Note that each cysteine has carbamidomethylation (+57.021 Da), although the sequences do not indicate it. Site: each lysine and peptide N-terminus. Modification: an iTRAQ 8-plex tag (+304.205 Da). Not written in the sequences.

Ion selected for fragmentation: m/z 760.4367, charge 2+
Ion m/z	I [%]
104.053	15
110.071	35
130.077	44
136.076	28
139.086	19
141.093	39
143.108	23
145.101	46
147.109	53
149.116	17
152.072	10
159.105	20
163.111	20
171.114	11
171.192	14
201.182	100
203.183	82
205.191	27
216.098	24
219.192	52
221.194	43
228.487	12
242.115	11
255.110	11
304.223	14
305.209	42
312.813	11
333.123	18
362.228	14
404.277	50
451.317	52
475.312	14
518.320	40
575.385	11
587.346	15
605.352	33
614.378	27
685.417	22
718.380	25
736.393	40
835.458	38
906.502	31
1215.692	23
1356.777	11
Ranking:
1) VNSMVAYK | firm, 99%
Modified residues: only the fixed ones; Calculated monoisotopic mass: 1518.8690 Da; Error: -6.6 ppm; Intensity explained: 37%; Bond coverage: 7 of 7; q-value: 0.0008; Source protein: Mitotic spindle assembly checkpoint protein MAD2A (MAD2L1, A0A452G0H0); Protein positions: 193-200; Observed mass: 1518.859 Da; Residues whose order the peaks leave open: none
Ions assigned: y1 = 451.317, y2 = 614.378, y3 = 685.417, b1 = 404.277, b2 = 518.320, b3 = 605.352, b4 = 736.393, b5 = 835.458, b6 = 906.502, b3-H2O = 587.346, b4-H2O = 718.380, int(NSM) = 333.123, immonium M = 104.053, immonium Y = 136.076, cleaved tag = 305.209

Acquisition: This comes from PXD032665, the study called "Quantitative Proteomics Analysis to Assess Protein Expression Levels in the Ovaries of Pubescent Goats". Sample source (organism): Capra hircus. The sample: strain: Anhui white goat; material: ovary; itraq mix: prepubertal and pubertal ovaries. Enzyme: trypsin. Instrument of acquisition: Q Exactive HF.